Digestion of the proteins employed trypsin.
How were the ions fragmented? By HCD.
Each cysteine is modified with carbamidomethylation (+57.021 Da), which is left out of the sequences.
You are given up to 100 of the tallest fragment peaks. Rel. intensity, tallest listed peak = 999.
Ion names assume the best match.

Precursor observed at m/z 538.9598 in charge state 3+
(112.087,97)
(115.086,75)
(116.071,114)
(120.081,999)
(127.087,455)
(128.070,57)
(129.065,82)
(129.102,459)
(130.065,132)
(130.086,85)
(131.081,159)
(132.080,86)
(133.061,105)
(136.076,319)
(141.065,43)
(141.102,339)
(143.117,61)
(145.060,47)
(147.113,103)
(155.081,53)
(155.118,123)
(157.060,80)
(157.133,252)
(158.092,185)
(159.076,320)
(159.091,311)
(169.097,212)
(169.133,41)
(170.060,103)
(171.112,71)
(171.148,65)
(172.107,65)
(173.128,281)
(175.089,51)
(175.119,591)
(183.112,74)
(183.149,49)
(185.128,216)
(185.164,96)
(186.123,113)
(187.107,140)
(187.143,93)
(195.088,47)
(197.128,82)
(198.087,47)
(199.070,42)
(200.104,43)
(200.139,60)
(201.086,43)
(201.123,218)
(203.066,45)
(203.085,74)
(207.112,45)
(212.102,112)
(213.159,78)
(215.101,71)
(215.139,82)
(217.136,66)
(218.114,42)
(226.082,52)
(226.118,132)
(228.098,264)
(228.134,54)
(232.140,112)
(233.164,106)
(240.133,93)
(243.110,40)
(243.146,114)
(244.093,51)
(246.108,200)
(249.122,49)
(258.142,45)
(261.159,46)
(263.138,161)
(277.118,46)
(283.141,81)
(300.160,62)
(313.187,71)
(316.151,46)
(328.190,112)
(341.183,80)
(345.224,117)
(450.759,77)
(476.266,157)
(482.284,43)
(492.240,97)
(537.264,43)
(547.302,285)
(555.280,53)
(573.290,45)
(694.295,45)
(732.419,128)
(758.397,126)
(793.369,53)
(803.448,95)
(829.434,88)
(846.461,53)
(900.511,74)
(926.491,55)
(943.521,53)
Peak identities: no ion series assigned
Putative IDs: not identified
Observed mass: 1613.858 Da